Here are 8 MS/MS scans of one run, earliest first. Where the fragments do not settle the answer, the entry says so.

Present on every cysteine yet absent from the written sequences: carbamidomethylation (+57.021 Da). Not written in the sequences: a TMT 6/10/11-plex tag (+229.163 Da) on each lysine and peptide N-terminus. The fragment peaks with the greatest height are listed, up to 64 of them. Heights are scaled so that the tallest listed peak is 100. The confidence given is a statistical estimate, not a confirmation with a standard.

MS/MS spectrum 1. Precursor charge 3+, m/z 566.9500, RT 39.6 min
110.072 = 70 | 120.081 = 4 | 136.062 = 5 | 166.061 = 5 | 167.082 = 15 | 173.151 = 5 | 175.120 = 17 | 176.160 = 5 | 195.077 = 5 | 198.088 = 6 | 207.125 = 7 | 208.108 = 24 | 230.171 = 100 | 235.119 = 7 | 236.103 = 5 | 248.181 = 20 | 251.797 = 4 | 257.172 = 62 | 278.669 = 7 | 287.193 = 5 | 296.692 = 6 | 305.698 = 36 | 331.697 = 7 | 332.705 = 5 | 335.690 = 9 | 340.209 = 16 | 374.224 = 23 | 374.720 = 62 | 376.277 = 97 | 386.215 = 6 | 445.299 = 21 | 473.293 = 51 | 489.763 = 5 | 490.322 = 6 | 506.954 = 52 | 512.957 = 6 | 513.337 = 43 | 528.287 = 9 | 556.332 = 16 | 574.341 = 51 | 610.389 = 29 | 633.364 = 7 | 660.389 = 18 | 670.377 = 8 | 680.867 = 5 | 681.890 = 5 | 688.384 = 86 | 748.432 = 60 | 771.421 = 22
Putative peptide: SGVTNM[+15.9949]SS[+79.9663]PHK (good, 95%) or SGVTNM[+15.9949]S[+79.9663]SPHK (speculative, 5%)
Calculated mass: 1697.8214 Da
Intensity explained: 67%
Precursor neutral mass: 1697.828 Da
What each peak is for the leading candidate: 110.072 [imm. H]; 207.125 [int. PH-CO]; 230.171 [intact tag]; 235.119 [int. PH]; 257.172 [y2²⁺]; 305.698 [y3²⁺]; 340.209 [y4-H3PO4²⁺]; 374.224 [b2]; 376.277 [y1]; 445.299 [a3]; 473.293 [b3]; 513.337 [y2]; 556.332 [b4-H2O]; 574.341 [b4]; 610.389 [y3]; 660.389 [a5]; 670.377 [b5-H2O]; 688.384 [b5]; 771.421 [b6-CH4SO]

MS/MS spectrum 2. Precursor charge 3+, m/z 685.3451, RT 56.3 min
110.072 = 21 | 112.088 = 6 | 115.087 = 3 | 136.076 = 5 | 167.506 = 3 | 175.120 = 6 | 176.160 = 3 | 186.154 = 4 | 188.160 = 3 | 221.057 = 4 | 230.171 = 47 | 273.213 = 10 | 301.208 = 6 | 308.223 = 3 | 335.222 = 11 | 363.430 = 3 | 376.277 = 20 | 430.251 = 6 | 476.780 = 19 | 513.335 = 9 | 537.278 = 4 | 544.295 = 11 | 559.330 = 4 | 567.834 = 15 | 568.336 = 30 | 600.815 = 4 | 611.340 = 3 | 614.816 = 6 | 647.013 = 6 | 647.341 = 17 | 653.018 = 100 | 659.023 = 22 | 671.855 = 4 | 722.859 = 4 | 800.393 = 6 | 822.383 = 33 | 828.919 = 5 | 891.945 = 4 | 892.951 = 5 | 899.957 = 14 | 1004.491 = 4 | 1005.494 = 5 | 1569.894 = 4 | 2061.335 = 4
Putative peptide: AENYDIS[+79.9663]PADRHK (firm, 99%)
Calculated mass: 2053.0036 Da
Intensity explained: 45%
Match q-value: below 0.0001
Precursor neutral mass: 2053.013 Da
What each peak is: 110.072 [imm. H]; 112.088 [imm. R-NH3]; 136.076 [imm. Y]; 230.171 [intact tag]; 273.213 [a1]; 301.208 [b1]; 335.222 [y3²⁺]; 376.277 [y1]; 430.251 [b2]; 476.780 [y6²⁺]; 513.335 [y2]; 544.295 [b3]; 567.834 [y8-H3PO4²⁺]; 822.383 [b5]; 1004.491 [b7-H3PO4]; 1005.494 [b7-H3PO4 M+1]

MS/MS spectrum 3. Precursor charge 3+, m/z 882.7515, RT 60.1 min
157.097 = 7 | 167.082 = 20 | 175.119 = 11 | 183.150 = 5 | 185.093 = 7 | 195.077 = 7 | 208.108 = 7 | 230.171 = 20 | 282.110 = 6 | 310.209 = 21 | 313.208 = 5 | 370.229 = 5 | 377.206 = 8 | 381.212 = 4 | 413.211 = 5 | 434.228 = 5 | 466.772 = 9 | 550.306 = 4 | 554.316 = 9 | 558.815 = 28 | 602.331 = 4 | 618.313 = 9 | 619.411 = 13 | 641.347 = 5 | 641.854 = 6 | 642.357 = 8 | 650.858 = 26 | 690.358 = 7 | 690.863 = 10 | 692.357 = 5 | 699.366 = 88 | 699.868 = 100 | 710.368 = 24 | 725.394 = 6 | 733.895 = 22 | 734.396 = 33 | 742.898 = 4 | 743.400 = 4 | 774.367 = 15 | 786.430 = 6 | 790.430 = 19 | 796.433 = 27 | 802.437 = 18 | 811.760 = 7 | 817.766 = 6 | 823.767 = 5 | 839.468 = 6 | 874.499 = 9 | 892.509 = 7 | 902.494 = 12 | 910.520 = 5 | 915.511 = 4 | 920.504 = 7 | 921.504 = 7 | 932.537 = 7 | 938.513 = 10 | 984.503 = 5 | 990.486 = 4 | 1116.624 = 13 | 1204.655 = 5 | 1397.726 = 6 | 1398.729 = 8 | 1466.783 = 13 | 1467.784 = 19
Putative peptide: M[+15.9949]GPSSS[+79.9663]PIPS[+79.9663]PSPSPTDSKR (tentative, 60%) or M[+15.9949]GPSS[+79.9663]SPIPS[+79.9663]PSPSPTDSKR (speculative, 20%) or M[+15.9949]GPSSS[+79.9663]PIPSPS[+79.9663]PSPTDSKR (speculative, 10%)
Precursor neutral mass: 2645.233 Da
What each peak is for the leading candidate: 175.119 [y1]; 230.171 [intact tag]; 310.209 [y3²⁺]; 370.229 [b2-CH4SO]; 377.206 [b1]; 434.228 [b2]; 466.772 [y6²⁺]; 550.306 [y8-NH3²⁺]; 554.316 [b4-CH4SO]; 558.815 [y8²⁺]; 602.331 [y9²⁺]; 618.313 [b4]; 619.411 [y3]; 641.347 [b5-CH4SO]; 641.854 [y10-H2O²⁺]; 642.357 [y10-H2O²⁺ M+1]; 650.858 [y10²⁺]; 733.895 [y12-H3PO4²⁺]; 734.396 [y12-H3PO4²⁺ M+1]; 774.367 [b6-H3PO4]; 790.430 [y13-H3PO4²⁺]; 915.511 [y6-NH3]; 932.537 [y6]; 984.503 [b8-H3PO4]; 1116.624 [y8]; 1466.783 [y12-H3PO4]; 1467.784 [y12-H3PO4 M+1]

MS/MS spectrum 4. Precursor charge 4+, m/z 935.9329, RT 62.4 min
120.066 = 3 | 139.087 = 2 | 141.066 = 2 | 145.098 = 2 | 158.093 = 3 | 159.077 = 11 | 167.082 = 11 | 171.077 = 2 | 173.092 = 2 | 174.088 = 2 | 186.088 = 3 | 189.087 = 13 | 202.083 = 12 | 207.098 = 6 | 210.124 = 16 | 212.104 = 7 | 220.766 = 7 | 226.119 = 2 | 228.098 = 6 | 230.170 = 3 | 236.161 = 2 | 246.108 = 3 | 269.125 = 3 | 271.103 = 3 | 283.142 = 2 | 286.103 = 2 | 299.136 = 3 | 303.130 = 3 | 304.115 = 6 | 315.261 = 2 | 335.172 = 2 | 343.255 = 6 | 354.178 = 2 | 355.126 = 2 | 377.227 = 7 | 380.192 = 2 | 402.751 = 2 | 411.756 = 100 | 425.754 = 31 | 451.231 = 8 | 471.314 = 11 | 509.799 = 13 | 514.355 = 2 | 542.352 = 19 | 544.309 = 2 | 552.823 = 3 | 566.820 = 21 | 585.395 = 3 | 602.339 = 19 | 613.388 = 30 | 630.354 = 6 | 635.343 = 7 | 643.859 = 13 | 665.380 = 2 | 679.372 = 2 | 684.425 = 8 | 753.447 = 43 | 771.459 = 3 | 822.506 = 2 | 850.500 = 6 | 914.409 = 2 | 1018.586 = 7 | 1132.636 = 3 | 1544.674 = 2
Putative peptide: IQAAAS[+79.9663]PPANATAASDTNAGDRGQTNNAASASASNST (good, 90%)
Calculated mass: 3739.6874 Da
Intensity explained: 37%
Precursor neutral mass: 3739.702 Da
What each peak is: 120.066 [y1]; 189.087 [y2-H2O]; 207.098 [y2]; 228.098 [int. SAS-H2O]; 230.170 [intact tag]; 246.108 [int. SAS]; 283.142 [int. PAN]; 303.130 [y3-H2O]; 304.115 [y3-NH3]; 315.261 [a1]; 343.255 [b1]; 354.178 [int. PANA]; 380.192 [int. PPAN]; 451.231 [int. PPANA]; 471.314 [b2]; 514.355 [a3]; 542.352 [b3]; 585.395 [a4]; 613.388 [b4]; 684.425 [b5]; 753.447 [b6-H3PO4]; 850.500 [b7-H3PO4]; 1018.586 [b9-H3PO4]; 1132.636 [b10-H3PO4]

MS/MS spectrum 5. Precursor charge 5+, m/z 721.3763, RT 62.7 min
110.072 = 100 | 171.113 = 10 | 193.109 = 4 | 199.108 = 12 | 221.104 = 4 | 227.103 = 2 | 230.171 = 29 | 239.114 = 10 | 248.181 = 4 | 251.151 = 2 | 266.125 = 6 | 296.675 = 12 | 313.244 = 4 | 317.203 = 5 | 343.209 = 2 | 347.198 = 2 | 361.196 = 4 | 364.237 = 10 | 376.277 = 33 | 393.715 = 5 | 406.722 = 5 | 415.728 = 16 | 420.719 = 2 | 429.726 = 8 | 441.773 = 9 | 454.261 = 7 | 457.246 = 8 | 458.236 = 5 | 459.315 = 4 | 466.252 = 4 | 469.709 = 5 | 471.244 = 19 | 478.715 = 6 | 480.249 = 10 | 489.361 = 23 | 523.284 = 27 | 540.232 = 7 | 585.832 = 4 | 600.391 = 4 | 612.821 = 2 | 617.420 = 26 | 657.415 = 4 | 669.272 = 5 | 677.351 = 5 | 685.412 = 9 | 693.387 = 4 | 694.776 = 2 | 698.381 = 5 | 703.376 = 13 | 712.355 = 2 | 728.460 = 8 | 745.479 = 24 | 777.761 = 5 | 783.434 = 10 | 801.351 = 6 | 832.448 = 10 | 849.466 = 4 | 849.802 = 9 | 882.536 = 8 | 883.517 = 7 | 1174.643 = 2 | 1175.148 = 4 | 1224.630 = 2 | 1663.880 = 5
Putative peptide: SHS[+79.9663]PTHTPTPETKPPTEDELHQQIK (firm, 99%)
Calculated mass: 3601.8386 Da
Intensity explained: 73%
Precursor neutral mass: 3601.845 Da
What each peak is: 110.072 [imm. H]; 171.113 [int. PT-CO]; 199.108 [int. PT]; 221.104 [int. TH-H2O]; 227.103 [int. PE]; 230.171 [intact tag]; 239.114 [int. TH]; 251.151 [int. LH]; 266.125 [int. HQ]; 317.203 [b1]; 361.196 [b5-H3PO4²⁺]; 376.277 [y1]; 429.726 [b6-H3PO4²⁺]; 441.773 [y5²⁺]; 454.261 [b2]; 459.315 [int. TK]; 469.709 [b6-H2O²⁺]; 478.715 [b6²⁺]; 480.249 [b7-H3PO4²⁺]; 489.361 [y2]; 523.284 [b3-H3PO4]; 540.232 [int. PPTED]; 600.391 [y3-NH3]; 617.420 [y3]; 669.272 [int. PPTEDE]; 685.412 [int. PETK]; 745.479 [y4]; 783.434 [y16³⁺]; 801.351 [b5-H2O]; 832.448 [y12²⁺]; 849.466 [y18³⁺]; 849.802 [y18³⁺ M+1]; 882.536 [y5]; 1174.643 [y16²⁺]; 1175.148 [y16²⁺ M+1]; 1663.880 [y12]

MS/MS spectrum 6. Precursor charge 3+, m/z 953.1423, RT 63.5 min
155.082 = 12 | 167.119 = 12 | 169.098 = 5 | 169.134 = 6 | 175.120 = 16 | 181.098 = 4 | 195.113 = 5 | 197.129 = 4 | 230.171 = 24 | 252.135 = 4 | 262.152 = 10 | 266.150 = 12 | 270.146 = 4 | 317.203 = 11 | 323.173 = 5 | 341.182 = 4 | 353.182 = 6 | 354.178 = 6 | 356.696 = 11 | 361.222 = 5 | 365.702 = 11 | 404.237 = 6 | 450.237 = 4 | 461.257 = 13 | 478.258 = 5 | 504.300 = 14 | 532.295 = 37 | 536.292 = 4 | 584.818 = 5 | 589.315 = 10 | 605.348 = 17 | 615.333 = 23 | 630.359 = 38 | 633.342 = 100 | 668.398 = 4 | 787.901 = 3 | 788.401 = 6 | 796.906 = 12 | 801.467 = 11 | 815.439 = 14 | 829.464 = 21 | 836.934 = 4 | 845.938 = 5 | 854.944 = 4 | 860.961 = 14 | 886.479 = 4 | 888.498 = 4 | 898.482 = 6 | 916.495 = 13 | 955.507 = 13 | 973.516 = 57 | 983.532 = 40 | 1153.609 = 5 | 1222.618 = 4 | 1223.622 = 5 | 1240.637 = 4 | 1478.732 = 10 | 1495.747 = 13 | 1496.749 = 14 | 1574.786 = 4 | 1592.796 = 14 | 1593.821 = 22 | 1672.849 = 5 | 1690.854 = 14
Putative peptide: SSGATPVSGPPPPSASST[+79.9663]PAGQPTAVSR (fair, 75%) or SSGATPVSGPPPPSASS[+79.9663]TPAGQPTAVSR (speculative, 15%) or SSGATPVSGPPPPSAS[+79.9663]STPAGQPTAVSR (speculative, 5%)
Precursor neutral mass: 2856.405 Da
What each peak is for the leading candidate: 155.082 [int. GP]; 167.119 [int. PP-CO]; 169.098 [int. PA]; 169.134 [int. PV-CO]; 175.120 [y1]; 195.113 [int. PP]; 197.129 [int. PV]; 230.171 [intact tag]; 252.135 [int. GPP]; 262.152 [y2]; 270.146 [int. ATP]; 317.203 [b1]; 341.182 [int. PVSG]; 353.182 [int. PPSA]; 354.178 [int. PAGQ]; 361.222 [y3]; 404.237 [b2]; 450.237 [int. PPPSA]; 461.257 [b3]; 504.300 [a4]; 532.295 [b4]; 605.348 [a5]; 615.333 [b5-H2O]; 630.359 [y6]; 633.342 [b5]; 796.906 [y17-H3PO4²⁺]; 801.467 [a7]; 815.439 [y8]; 829.464 [b7]; 886.479 [y9]; 888.498 [a8]; 898.482 [b8-H2O]; 916.495 [b8]; 955.507 [b9-H2O]; 973.516 [b9]; 983.532 [y10]; 1153.609 [y12-H3PO4]; 1240.637 [y13-H3PO4]; 1495.747 [y16-H3PO4]; 1496.749 [y16-H3PO4 M+1]; 1592.796 [y17-H3PO4]

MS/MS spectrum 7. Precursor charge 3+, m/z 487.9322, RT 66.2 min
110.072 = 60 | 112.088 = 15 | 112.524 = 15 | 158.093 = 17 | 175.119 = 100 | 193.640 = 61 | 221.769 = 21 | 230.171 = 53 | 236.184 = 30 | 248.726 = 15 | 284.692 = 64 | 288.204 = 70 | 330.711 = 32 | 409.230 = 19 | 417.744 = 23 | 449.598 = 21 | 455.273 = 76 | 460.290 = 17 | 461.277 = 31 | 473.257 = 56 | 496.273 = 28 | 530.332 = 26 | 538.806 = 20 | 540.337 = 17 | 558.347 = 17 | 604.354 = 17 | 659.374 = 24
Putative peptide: RLS[+79.9663]HELELR (firm, 99%)
Calculated mass: 1460.7704 Da
Intensity explained: 64%
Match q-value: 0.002
Precursor neutral mass: 1460.775 Da
What each peak is: 110.072 [imm. H]; 112.088 [imm. R-NH3]; 158.093 [y1-NH3]; 175.119 [y1]; 193.640 [b1²⁺]; 230.171 [intact tag]; 284.692 [b3-H3PO4²⁺]; 288.204 [y2]; 417.744 [b5-H3PO4²⁺]; 455.273 [prec-H3PO4³⁺]; 530.332 [y4]; 538.806 [b7-H3PO4²⁺]; 659.374 [y5]

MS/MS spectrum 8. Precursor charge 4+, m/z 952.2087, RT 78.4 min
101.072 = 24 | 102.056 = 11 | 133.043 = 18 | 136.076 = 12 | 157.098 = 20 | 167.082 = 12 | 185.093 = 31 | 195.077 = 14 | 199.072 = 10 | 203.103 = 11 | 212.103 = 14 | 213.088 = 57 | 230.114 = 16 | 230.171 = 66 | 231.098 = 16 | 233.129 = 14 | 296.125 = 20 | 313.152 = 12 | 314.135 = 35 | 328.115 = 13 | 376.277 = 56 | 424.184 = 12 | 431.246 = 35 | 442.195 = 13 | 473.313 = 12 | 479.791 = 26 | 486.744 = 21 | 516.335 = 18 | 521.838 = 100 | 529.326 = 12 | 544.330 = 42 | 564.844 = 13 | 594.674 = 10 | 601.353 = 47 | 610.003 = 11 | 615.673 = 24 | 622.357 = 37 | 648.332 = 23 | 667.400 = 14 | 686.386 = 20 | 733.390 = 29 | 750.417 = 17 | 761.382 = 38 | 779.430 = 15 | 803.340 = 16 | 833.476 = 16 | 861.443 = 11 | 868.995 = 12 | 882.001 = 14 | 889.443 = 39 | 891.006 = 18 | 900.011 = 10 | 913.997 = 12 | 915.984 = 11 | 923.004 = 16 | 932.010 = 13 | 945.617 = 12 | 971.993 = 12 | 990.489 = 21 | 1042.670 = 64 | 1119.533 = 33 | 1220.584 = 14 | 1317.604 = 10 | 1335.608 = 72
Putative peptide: GGSLGCQTETDPDTQSPPYM[+15.9949]GATS[+79.9663]PPKDK (tentative, 50%) or GGSLGCQTETDPDTQS[+79.9663]PPYM[+15.9949]GATSPPKDK (speculative, 20%) or GGSLGCQTETDPDTQSPPYM[+15.9949]GAT[+79.9663]SPPKDK (speculative, 15%) or another sequence or form (speculative, 15%)
Precursor neutral mass: 3804.806 Da
What each peak is for the leading candidate: 101.072 [imm. Q]; 102.056 [imm. E]; 133.043 [imm. C(cam)]; 136.076 [imm. Y]; 157.098 [int. SP-CO]; 167.082 [int. SP-H2O]; 185.093 [int. SP]; 203.103 [int. TE-CO]; 212.103 [int. QT-H2O]; 213.088 [int. DP]; 230.114 [int. QT]; 230.171 [intact tag]; 231.098 [int. TE]; 296.125 [int. TDP-H2O]; 313.152 [int. QSP]; 314.135 [int. TDP]; 328.115 [int. DPD]; 376.277 [y1]; 431.246 [b3]; 442.195 [int. PDTQ]; 473.313 [y4²⁺]; 516.335 [a4]; 521.838 [y5²⁺]; 544.330 [b4]; 601.353 [b5]; 648.332 [y13³⁺]; 667.400 [int. PPKD]; 733.390 [a6]; 761.382 [b6]; 861.443 [a7]; 889.443 [b7]; 923.004 [y13-H3PO4²⁺]; 945.617 [y4]; 971.993 [y13²⁺]; 990.489 [b8]; 1042.670 [y5]; 1119.533 [b9]; 1220.584 [b10]; 1317.604 [b11-H2O]; 1335.608 [b11]

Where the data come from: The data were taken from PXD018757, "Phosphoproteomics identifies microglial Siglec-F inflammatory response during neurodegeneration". Organism of origin: Mus musculus. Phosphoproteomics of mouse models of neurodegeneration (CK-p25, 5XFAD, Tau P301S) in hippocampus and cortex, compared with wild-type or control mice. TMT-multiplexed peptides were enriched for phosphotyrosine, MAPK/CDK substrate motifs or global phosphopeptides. Experimental condition: method: TMT labelled, phosphopeptide enrichment, LC-MS/MS. The proteins were cleaved with trypsin. Fragmented using HCD.